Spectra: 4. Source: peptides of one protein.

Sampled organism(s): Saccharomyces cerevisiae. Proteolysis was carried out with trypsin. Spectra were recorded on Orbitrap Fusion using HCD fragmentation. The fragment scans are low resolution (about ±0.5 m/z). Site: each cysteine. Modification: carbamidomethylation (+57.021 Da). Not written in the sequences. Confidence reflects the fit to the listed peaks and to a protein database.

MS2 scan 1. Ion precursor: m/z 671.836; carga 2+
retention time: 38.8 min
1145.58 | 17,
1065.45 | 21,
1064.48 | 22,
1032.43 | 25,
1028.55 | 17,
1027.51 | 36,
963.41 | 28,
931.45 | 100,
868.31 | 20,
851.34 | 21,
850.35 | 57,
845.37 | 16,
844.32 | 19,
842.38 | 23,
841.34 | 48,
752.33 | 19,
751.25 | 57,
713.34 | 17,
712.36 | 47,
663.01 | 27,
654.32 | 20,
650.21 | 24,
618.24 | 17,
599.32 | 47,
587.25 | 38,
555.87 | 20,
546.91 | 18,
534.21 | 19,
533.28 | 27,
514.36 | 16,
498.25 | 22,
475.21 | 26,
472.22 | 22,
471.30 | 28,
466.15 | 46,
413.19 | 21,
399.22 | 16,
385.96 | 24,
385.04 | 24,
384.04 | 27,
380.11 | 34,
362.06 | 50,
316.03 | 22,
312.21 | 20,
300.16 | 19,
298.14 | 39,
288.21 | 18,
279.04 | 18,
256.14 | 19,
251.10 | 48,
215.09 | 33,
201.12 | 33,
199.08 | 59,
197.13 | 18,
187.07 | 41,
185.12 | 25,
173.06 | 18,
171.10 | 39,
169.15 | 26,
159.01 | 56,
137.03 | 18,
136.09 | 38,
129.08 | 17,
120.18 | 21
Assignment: VSEWELTNQAR[+10.0083] - 0.99
Peaks accounted for:
185.12 → y1+
256.14 → y2+
384.04 → y3+
498.25 → y4+
599.32 → y5+
300.16 → y5++
712.36 → y6+
841.34 → y7+
1027.51 → y8+
514.36 → y8++
187.07 → b2+
316.03 → b3+
169.15 → b2-H2O+
298.14 → b3-H2O+
288.21 → a3+
663.01 → p-H2O++
159.01 → Imm-W
713.34 → y6+ 13C
842.38 → y7+ 13C
1028.55 → y8+ 13C

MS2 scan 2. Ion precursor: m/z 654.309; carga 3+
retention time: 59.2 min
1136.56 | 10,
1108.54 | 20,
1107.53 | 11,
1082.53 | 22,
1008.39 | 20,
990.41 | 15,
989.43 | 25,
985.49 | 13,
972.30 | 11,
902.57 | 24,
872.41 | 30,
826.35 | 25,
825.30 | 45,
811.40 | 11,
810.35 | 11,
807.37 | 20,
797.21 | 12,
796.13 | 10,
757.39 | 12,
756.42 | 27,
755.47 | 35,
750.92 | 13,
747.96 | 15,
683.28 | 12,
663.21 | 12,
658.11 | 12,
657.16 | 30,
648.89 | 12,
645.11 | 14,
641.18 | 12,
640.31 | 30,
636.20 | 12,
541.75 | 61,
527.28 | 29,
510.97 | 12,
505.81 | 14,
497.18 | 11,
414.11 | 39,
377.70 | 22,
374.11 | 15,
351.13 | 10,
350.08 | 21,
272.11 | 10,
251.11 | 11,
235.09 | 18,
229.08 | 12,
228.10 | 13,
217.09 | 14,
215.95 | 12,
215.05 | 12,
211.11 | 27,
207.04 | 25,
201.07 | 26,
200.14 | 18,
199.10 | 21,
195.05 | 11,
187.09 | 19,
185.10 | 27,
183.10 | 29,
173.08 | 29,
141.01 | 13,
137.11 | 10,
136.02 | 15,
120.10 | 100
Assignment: GHSEMDPAFSFDILTQR[+10.0083] - 0.99
Peaks accounted for:
185.10 → y1+
414.11 → y3+
527.28 → y4+
640.31 → y5+
755.47 → y6+
902.57 → y7+
989.43 → y8+
1136.56 → y9+
195.05 → b2+
657.16 → b6+
377.70 → b7++
825.30 → b8+
972.30 → b9+
120.10 → Imm-F
641.18 → y5+ 13C
658.11 → b6+ 13C
826.35 → b8+ 13C
990.41 → y8+ 13C

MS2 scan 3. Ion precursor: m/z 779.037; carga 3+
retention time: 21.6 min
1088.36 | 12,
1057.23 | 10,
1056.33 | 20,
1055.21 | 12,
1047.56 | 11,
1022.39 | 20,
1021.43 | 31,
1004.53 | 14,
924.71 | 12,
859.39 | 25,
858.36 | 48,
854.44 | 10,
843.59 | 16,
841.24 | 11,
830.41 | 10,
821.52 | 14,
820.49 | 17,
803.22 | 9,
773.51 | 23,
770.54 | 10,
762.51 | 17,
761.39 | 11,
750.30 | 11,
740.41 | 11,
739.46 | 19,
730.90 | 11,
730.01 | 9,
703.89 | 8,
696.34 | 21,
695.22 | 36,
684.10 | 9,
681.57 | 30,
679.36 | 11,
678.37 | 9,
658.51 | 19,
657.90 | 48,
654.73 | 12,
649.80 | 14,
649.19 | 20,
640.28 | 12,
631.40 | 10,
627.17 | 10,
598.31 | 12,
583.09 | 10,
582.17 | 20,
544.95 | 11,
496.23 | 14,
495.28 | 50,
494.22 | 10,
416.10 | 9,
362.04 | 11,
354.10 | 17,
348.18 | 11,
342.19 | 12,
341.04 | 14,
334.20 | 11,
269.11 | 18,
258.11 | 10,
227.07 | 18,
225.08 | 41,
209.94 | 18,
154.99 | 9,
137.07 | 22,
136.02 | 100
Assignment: SHENNLYYPENTNQK[+8.0142]PENK[+8.0142] - 0.99
Peaks accounted for:
154.99 → y1+
269.11 → y2+
495.28 → y4+
631.40 → y5+
544.95 → y9++
657.90 → y11++
739.46 → y12++
225.08 → b2+
354.10 → b3+
582.17 → b5+
695.22 → b6+
348.18 → b6++
858.36 → b7+
1021.43 → b8+
681.57 → b11++
136.02 → Imm-Y
496.23 → y4+ 13C
583.09 → b5+ 13C
696.34 → b6+ 13C
859.39 → b7+ 13C
1022.39 → b8+ 13C

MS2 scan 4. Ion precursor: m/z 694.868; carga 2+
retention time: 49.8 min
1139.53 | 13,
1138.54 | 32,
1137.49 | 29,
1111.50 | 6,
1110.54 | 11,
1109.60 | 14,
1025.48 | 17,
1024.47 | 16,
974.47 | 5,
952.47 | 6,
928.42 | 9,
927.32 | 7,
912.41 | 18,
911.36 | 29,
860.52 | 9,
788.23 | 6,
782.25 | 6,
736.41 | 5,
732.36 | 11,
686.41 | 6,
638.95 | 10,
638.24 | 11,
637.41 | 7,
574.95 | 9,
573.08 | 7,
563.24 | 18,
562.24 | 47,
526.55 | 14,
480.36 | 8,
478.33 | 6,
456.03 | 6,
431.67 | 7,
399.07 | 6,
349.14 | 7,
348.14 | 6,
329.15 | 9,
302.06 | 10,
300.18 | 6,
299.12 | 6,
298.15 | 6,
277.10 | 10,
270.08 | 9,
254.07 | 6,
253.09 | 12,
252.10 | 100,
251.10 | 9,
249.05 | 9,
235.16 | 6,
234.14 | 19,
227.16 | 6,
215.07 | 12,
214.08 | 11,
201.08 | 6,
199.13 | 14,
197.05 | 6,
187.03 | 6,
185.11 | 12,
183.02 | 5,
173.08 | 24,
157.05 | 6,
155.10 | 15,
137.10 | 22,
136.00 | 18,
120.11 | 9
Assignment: VNDSLQAVPYFK[+8.0142] - 0.99
Peaks accounted for:
155.10 → y1+
302.06 → y2+
562.24 → y4+
732.36 → y6+
860.52 → y7+
214.08 → b2+
329.15 → b3+
137.10 → y1-H2O+
197.05 → b2-NH3+
399.07 → b4-NH3+
120.11 → Imm-F
136.00 → Imm-Y
563.24 → y4+ 13C

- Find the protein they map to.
  Intermembrane lipid transfer protein VPS13 (VPS13, Q07878).